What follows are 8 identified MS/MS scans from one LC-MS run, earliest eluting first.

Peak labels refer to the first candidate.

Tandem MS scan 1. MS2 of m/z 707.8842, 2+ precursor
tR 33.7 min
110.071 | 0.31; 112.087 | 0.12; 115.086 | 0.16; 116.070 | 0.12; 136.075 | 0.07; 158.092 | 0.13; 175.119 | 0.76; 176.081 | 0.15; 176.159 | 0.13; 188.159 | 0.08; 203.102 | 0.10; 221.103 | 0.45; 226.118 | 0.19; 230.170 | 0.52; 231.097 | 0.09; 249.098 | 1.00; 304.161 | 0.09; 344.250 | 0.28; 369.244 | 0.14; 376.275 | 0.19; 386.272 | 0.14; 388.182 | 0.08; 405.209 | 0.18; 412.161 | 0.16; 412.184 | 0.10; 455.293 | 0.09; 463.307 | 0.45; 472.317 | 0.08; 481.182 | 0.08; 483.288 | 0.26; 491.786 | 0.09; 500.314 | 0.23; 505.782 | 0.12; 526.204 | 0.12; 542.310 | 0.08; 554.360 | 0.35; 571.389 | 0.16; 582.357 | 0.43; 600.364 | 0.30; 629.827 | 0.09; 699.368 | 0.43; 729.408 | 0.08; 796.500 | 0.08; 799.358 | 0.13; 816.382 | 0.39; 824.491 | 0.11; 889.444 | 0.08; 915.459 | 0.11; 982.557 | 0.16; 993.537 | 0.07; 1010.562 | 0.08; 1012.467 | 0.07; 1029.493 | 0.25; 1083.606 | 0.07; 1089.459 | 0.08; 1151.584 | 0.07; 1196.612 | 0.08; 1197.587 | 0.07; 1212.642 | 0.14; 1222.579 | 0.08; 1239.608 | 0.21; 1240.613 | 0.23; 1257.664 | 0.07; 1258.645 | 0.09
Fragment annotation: 112.09 imm(R-NH3); 158.09 y1-NH3; 175.12 y1; 230.17 whole tag; 304.16 y2; 386.27 b1; 388.18 y3-NH3; 405.21 y3; 412.18 internal PQGE; 472.32 a2; 483.29 b2-NH3; 500.31 b2; 505.78 b7^2; 571.39 a3; 582.36 b3-NH3; 699.37 prec-NH3^2; 796.50 a5; 799.36 y7-NH3; 816.38 y7; 824.49 b5; 915.46 y8; 982.56 a7; 993.54 b7-NH3; 1010.56 b7; 1012.47 y9-NH3; 1029.49 y9
Possible identities:
- (+229.16)-RNVPQGETER (0.99)
Modifications: a TMT 6/10/11-plex tag on the N-terminus | Matched intensity: 44% | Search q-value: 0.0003

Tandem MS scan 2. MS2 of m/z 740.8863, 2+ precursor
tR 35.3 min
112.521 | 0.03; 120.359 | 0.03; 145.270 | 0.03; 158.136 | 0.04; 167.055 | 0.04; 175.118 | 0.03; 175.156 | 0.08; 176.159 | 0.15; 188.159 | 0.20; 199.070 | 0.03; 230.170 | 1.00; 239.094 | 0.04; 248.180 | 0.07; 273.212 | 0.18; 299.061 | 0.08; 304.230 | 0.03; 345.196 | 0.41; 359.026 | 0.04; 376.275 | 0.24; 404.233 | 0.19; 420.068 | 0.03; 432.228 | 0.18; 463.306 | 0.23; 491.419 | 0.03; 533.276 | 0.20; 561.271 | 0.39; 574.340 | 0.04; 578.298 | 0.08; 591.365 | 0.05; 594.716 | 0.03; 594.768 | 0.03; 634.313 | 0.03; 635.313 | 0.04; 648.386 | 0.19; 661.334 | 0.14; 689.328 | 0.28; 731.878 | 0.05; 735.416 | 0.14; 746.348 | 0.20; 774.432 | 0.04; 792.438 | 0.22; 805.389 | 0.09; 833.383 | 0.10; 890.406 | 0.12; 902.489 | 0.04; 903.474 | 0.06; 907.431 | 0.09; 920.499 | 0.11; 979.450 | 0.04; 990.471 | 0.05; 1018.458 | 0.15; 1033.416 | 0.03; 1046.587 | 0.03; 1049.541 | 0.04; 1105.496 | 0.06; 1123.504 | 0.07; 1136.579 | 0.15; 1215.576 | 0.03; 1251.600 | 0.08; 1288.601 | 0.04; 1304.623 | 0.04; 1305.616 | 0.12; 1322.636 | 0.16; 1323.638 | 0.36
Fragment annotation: 230.17 whole tag; 345.20 b1; 376.28 y1; 404.23 a2; 432.23 b2; 463.31 y2; 533.28 a3; 561.27 b3; 574.34 y3-NH3; 591.37 y3; 648.39 y4; 661.33 a4; 689.33 b4; 731.88 prec-H2O^2; 735.42 y5; 746.35 b5; 774.43 y6-H2O; 792.44 y6; 805.39 a6; 833.38 b6; 890.41 b7; 902.49 y7-H2O; 903.47 y7-NH3; 920.50 y7; 990.47 a8; 1018.46 b8; 1049.54 y8; 1105.50 b9; 1136.58 y9
Possible identities:
- (+229.16)-DSEQGSGQSK(+229.16) (0.99)
Modifications: a TMT 6/10/11-plex tag on the N-terminus and a TMT 6/10/11-plex tag on K10 | Matched intensity: 68% | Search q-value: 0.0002

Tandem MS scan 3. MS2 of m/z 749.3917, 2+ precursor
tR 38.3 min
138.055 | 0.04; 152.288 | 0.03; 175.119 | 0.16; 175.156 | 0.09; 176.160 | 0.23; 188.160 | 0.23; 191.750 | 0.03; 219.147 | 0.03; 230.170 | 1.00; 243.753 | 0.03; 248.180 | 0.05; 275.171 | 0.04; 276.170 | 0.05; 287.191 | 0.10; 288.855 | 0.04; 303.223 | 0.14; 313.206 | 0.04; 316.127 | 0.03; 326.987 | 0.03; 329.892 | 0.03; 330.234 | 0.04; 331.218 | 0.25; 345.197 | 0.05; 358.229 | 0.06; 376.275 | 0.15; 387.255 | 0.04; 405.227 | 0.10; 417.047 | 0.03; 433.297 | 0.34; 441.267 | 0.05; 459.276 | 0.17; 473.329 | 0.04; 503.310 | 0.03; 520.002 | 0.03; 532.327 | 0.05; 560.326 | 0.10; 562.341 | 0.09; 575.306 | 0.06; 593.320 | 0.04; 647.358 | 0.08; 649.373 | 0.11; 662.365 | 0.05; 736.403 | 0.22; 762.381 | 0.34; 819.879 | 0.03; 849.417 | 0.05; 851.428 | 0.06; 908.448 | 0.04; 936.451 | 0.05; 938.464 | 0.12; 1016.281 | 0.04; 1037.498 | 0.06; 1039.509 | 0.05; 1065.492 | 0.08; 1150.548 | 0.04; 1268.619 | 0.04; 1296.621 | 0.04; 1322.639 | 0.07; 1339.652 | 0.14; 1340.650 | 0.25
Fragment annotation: 230.17 whole tag; 303.22 a1; 331.22 b1; 376.28 y1; 433.30 y2; 441.27 b2-H2O; 459.28 b2; 532.33 a3; 560.33 b3; 562.34 y3; 647.36 b4; 649.37 y4; 736.40 y5; 762.38 b5; 849.42 b6; 851.43 y6; 908.45 a7; 936.45 b7; 938.46 y7; 1037.50 a8; 1039.51 y8; 1065.49 b8; 1150.55 y9-NH3
Possible identities:
- (+229.16)-TQTSDSSEGK(+229.16) (0.99)
Modifications: a TMT 6/10/11-plex tag on the N-terminus and a TMT 6/10/11-plex tag on K10 | Matched intensity: 59% | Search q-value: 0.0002

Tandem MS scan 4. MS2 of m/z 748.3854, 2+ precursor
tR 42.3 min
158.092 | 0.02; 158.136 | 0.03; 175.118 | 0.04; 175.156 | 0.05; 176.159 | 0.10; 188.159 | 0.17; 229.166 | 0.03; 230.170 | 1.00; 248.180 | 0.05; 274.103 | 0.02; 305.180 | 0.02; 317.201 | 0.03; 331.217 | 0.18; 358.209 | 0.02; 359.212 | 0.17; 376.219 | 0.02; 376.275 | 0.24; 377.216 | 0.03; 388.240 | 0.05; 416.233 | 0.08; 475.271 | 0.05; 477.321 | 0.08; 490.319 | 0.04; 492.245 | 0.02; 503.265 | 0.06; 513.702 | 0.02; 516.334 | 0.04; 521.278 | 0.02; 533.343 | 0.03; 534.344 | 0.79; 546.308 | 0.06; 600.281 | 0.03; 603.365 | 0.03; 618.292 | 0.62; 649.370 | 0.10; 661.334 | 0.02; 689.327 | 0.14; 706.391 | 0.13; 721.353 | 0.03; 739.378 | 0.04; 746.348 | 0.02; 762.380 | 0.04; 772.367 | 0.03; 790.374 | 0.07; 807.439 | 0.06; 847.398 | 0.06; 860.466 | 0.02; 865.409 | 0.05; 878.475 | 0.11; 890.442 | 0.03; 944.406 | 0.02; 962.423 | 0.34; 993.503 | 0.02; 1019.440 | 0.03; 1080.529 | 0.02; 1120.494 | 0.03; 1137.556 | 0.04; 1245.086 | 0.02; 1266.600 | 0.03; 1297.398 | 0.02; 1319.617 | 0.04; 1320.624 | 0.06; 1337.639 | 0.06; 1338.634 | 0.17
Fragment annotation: 230.17 whole tag; 274.10 internal SDA; 331.22 a1; 359.21 b1; 376.28 y1; 388.24 a2; 416.23 b2; 475.27 a3; 477.32 y2; 503.27 b3; 516.33 y3-H2O; 534.34 y3; 600.28 b4-H2O; 618.29 b4; 649.37 y4; 661.33 a5; 689.33 b5; 706.39 y5; 739.38 prec-H2O^2; 762.38 a6; 772.37 b6-H2O; 790.37 b6; 807.44 y6; 847.40 b7; 860.47 y7-H2O; 878.48 y7; 944.41 b8-H2O; 962.42 b8; 993.50 y8; 1019.44 b9; 1080.53 y9; 1120.49 b10; 1137.56 y10
Possible identities:
- (+229.16)-EGSDATGDGTK(+229.16) (0.99)
Modifications: a TMT 6/10/11-plex tag on the N-terminus and a TMT 6/10/11-plex tag on K11 | Matched intensity: 78% | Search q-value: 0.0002

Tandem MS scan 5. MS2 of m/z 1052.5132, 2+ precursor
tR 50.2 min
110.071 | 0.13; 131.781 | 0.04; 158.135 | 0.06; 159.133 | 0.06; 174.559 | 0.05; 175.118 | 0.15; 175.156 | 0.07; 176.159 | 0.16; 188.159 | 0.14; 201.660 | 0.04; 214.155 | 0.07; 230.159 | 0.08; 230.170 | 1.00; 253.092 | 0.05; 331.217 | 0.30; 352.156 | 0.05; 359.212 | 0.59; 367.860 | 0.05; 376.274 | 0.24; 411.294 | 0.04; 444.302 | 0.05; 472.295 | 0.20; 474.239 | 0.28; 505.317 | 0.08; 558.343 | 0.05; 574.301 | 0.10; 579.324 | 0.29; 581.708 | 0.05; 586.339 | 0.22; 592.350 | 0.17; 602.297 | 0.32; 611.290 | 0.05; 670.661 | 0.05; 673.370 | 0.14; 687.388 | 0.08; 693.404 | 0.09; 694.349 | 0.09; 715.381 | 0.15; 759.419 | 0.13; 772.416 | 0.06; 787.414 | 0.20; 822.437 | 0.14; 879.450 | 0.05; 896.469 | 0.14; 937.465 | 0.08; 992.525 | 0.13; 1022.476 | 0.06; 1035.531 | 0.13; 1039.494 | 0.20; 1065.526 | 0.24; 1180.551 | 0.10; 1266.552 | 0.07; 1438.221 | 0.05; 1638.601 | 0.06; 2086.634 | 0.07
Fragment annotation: 110.07 imm(H); 230.17 whole tag; 253.09 internal HD; 331.22 a1; 359.21 b1; 376.27 y1; 444.30 a2; 472.30 b2; 505.32 y2; 558.34 a3; 586.34 b3; 592.35 y3; 673.37 b4; 693.40 y4; 759.42 a5; 787.41 b5; 822.44 y5; 937.47 y6; 1022.48 b7-NH3; 1039.49 b7; 1065.53 y8; 1180.55 y9
Possible identities:
- (+229.16)-ELNSNHDGADETSEK(+229.16) (0.99)
Modifications: a TMT 6/10/11-plex tag on the N-terminus and a TMT 6/10/11-plex tag on K15 | Matched intensity: 57% | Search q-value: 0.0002

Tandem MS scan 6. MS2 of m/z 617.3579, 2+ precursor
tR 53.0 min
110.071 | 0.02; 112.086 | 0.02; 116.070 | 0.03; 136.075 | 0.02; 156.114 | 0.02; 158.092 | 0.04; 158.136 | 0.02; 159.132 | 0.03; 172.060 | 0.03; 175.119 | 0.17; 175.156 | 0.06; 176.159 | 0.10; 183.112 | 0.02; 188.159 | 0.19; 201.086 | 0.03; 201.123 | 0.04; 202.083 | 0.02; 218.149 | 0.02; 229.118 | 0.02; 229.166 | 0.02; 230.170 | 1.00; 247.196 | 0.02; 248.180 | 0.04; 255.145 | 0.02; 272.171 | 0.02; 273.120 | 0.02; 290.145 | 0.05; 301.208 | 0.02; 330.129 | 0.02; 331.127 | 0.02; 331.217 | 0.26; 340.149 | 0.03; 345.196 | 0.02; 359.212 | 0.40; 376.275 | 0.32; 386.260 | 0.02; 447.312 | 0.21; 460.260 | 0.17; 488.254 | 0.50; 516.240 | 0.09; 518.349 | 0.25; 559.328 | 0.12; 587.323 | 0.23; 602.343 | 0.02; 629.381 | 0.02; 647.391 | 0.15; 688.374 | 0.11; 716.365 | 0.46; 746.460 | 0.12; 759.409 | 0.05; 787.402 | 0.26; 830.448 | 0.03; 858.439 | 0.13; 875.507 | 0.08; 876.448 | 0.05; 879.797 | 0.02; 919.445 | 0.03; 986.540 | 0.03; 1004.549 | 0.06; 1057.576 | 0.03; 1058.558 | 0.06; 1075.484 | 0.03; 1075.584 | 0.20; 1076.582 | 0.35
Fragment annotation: 201.09 internal EA; 201.12 internal EV-CO; 229.12 internal EV; 230.17 whole tag; 331.22 a1; 359.21 b1; 376.28 y1; 447.31 y2; 460.26 a2; 488.25 b2; 518.35 y3; 559.33 a3; 587.32 b3; 629.38 y4-H2O; 647.39 y4; 688.37 a4; 716.37 b4; 746.46 y5; 759.41 a5; 787.40 b5; 830.45 a6; 858.44 b6; 875.51 y6
Possible identities:
- (+229.16)-EEVEAAK(+229.16) (0.99)
Modifications: a TMT 6/10/11-plex tag on the N-terminus and a TMT 6/10/11-plex tag on K7 | Matched intensity: 70% | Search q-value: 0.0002

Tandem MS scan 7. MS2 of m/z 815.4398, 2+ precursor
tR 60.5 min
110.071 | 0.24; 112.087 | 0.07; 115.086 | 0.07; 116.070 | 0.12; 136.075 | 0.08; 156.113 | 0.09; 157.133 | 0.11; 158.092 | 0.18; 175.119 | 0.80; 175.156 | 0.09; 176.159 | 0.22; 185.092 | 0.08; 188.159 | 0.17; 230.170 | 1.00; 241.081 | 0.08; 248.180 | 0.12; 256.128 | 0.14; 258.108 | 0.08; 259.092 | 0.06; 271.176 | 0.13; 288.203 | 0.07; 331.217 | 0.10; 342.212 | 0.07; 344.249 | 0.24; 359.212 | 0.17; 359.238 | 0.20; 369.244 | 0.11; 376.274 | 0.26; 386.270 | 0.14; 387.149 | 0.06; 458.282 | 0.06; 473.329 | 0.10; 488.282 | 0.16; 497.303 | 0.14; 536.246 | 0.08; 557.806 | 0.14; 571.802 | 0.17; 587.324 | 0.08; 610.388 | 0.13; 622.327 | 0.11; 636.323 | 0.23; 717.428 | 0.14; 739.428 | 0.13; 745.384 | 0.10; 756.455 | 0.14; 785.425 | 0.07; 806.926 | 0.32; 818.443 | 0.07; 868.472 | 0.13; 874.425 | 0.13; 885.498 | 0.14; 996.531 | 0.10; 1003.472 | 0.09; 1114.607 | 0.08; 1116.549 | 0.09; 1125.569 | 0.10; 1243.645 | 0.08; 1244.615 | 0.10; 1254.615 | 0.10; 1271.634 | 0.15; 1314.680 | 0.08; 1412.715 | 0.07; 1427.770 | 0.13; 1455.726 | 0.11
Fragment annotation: 112.09 imm(R-NH3); 158.09 y1-NH3; 175.12 y1; 230.17 whole tag; 241.08 internal EE-H2O; 258.11 internal EQ; 259.09 internal EE; 271.18 y2-NH3; 288.20 y2; 342.21 y3-NH3; 359.24 y3; 386.27 b1; 387.15 internal EEQ; 488.28 y4; 497.30 b2-NH3; 571.80 b7^2; 610.39 b3-NH3; 636.32 b8^2; 739.43 b4-NH3; 745.38 y6; 756.46 b4; 806.93 prec-NH3^2; 868.47 b5-NH3; 874.43 y7; 885.50 b5; 996.53 b6-NH3; 1003.47 y8; 1116.55 y9; 1125.57 b7-NH3; 1243.65 a8; 1244.62 y10; 1254.62 b8-NH3; 1271.63 b8
Possible identities:
- (+229.16)-RQLEEQEEALR (0.99)
Modifications: a TMT 6/10/11-plex tag on the N-terminus | Matched intensity: 60% | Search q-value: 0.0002

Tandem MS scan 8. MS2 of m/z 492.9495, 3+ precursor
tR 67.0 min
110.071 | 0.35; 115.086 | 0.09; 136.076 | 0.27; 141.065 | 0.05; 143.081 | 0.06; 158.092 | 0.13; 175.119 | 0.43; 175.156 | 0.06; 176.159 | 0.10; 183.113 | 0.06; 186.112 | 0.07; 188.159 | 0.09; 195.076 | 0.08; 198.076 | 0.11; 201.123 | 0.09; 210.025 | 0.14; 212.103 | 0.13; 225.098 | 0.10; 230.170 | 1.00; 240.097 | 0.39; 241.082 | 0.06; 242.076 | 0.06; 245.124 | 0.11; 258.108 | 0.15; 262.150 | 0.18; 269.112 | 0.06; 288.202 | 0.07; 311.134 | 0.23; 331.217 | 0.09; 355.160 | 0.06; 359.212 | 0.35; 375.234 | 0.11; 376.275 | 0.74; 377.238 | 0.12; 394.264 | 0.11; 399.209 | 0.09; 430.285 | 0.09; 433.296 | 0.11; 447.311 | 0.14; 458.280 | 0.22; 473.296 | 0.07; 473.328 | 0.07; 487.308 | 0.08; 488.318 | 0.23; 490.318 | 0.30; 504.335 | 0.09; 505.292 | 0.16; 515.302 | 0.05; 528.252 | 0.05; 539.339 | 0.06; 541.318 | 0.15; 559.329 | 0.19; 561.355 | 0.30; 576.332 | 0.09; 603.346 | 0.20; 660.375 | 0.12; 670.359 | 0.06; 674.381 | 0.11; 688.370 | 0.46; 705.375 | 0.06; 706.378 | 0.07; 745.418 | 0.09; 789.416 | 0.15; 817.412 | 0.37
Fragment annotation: 230.17 whole tag; 331.22 a1; 359.21 b1; 376.28 y1; 430.29 a2; 458.28 b2; 473.30 y2-NH3; 490.32 y2; 541.32 b3-H2O; 559.33 b3; 561.36 y3; 660.38 a4; 670.36 b4-H2O; 688.37 b4; 789.42 a5; 817.41 b5
Possible identities:
- (+229.16)-EVTEEVANK(+229.16) (0.99)
Modifications: a TMT 6/10/11-plex tag on the N-terminus and a TMT 6/10/11-plex tag on K9 | Matched intensity: 44% | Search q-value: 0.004

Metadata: Material from Homo sapiens was analysed. Sample conditions: strain: KKU-213; material: biliary tract cancer cells; extract: whole proteome. Protein digestion was performed with trypsin. Instrument: Q Exactive.